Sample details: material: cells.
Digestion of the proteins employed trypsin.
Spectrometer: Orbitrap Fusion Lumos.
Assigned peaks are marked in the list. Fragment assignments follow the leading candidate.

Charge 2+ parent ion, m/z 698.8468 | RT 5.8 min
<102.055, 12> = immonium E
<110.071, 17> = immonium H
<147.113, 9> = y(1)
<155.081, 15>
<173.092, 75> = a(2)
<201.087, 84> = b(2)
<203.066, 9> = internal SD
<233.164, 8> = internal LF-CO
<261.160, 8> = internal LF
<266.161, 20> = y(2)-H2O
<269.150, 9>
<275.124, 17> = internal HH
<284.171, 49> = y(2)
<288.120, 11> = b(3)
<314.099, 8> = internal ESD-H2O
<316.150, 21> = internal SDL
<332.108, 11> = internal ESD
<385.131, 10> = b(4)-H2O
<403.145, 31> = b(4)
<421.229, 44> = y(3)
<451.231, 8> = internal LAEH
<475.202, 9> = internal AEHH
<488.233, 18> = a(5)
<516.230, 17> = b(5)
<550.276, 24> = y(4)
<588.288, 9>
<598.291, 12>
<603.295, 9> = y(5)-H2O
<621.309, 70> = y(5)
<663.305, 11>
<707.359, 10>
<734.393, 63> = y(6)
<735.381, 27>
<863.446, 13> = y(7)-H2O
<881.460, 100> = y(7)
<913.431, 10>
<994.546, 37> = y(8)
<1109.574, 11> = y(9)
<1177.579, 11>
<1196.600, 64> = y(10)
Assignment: AESDLFLAEHHK
Estimated probability: 99%
Alternatives: nothing close
Explained intensity: 89%
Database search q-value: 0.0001
Observed mass: 1395.679 Da
Residues the ladder does not order: A1-E2